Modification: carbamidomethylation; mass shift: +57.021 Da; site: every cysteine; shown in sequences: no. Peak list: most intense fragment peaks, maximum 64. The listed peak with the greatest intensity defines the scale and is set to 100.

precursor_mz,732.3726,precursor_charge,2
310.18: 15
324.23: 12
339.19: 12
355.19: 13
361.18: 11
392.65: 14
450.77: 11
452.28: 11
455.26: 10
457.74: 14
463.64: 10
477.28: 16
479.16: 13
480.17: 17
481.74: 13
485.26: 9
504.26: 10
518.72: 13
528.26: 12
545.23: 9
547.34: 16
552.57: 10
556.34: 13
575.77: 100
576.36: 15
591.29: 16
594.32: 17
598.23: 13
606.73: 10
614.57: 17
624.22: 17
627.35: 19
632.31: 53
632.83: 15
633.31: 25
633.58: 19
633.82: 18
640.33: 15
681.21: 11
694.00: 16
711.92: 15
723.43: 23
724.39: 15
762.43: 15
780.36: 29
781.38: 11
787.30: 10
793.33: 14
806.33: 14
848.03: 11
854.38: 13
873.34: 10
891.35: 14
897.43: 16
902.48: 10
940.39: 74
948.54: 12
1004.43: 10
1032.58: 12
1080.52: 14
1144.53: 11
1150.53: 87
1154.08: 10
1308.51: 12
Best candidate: SLLPLCFEDELK, very strong, 99%
Chemical formula: C66H106N14O21S
Calculated mass: 1462.7378 Da
Explained intensity: 33%
Bond coverage: 6 of 11
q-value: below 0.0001
Peak assignments:
y4: 504.26
y5: 633.31
y6: 780.36
y7: 940.39
y9: 1150.53
y9^2+: 575.77
y10^2+: 632.31

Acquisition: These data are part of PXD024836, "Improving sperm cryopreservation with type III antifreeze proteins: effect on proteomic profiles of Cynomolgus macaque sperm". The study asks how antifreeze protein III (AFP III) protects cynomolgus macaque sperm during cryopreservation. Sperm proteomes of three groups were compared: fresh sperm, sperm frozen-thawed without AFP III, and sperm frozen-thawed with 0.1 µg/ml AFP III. Sample details: organism: Macaca fascicularis; material: sperm. The digestion used trypsin. The experiment used timsTOF Pro as its mass spectrometer.